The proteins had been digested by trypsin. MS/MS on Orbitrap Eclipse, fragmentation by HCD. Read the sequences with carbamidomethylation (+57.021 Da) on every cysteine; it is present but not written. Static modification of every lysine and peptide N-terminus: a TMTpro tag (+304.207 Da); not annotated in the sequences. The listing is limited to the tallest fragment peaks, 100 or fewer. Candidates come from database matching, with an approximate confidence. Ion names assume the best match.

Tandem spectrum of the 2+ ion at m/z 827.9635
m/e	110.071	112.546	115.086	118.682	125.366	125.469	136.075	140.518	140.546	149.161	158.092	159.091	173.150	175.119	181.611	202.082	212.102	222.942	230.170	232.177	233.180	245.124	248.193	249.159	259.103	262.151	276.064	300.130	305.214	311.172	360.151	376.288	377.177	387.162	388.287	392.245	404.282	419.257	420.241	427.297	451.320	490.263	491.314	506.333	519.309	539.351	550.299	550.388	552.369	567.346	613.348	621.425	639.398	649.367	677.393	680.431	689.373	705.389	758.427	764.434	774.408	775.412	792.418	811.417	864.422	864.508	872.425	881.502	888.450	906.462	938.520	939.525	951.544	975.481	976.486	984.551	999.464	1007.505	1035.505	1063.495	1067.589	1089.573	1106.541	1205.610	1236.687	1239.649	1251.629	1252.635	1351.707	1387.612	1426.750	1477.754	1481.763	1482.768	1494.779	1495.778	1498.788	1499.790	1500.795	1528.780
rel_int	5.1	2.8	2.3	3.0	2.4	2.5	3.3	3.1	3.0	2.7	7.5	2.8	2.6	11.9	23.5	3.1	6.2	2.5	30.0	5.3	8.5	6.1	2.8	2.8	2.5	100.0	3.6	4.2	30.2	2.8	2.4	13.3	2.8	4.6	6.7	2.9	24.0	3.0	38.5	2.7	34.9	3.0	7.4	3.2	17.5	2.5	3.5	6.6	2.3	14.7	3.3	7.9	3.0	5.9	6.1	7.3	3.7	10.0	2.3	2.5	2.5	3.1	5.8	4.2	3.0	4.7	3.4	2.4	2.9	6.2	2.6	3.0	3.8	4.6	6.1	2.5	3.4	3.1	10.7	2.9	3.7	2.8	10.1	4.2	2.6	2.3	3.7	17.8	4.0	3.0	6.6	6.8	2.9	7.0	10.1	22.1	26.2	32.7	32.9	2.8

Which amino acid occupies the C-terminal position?
Residue: arginine (R).

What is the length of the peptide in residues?
12 residues long.

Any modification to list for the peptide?
No reportable modification.

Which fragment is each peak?
175.119 y1 +R
262.151 y2 +S
377.177 y3 +D
490.263 y4 +L
774.408 y7 +GQV
888.450 y8 +N
975.481 y9 +S
1251.629 y11 +YI
404.282 b1 +V
567.346 b2 +Y
680.431 b3 +I
881.502 b5 +SN
938.520 b6 +G
158.092 y1-NH3
245.124 y2-NH3
360.151 y3-NH3
376.288 a1
539.351 a2
259.103 int SNG
300.130 int NGQ
387.162 int SNGQ
136.075 imm(Y)
305.214 intact tag
939.525 b6 iso1

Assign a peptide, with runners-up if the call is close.
VYISNGQVLDSR (highly likely)

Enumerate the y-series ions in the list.
y1, y2, y3, y4, y7, y8, y9 and y11.